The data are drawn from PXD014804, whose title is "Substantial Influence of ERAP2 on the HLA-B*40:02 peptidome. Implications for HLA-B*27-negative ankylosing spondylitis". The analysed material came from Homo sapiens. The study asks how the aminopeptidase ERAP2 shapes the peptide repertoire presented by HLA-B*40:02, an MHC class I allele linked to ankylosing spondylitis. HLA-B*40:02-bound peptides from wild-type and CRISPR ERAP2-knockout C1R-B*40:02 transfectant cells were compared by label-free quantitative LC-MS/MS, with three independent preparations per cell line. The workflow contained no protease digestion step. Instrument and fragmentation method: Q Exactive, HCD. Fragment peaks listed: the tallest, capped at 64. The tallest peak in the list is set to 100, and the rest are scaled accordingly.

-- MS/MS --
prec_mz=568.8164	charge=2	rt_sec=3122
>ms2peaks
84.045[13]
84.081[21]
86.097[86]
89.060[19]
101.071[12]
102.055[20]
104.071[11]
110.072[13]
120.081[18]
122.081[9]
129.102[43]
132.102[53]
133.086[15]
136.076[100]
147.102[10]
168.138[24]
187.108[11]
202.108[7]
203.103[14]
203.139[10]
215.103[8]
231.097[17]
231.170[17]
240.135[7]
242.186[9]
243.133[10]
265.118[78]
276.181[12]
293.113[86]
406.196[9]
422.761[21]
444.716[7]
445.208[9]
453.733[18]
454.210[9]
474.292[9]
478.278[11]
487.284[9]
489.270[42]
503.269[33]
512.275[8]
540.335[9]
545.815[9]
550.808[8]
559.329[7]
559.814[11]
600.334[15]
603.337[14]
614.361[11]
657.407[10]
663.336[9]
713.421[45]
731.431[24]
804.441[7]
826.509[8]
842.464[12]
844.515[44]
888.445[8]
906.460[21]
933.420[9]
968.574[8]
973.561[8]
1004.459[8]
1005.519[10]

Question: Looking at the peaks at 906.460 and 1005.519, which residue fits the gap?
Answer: Observed 99.059, residue mass 99.068, matched to valine (V).

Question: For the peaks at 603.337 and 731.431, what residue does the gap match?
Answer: Between the peaks lies a gap of 128.094, matching lysine (K), for which the residue mass is 128.095.

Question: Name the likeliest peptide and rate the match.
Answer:
  YELKEKDVL (confident)

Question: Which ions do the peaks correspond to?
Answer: 132.102 = y1+, 231.170 = y2+, 474.292 = y4+, 603.337 = y5+, 731.431 = y6+, 844.515 = y7+, 422.761 = y7++, 973.561 = y8+, 487.284 = y8++, 293.113 = b2+, 406.196 = b3+, 663.336 = b5+, 906.460 = b7+, 453.733 = b7++, 1005.519 = b8+, 503.269 = b8++, 713.421 = y6-H2O+, 826.509 = y7-H2O+, 478.278 = y8-H2O++, 888.445 = b7-H2O+, 265.118 = a2+, 559.814 = parent-H2O++, 187.108 = int. DV-CO, 215.103 = int. DV, 242.186 = int. LK, 243.133 = int. EL, 84.045 = imm E-H2O, 84.081 = imm K-NH3, 86.097 = imm L/I, 102.055 = imm E, 136.076 = imm Y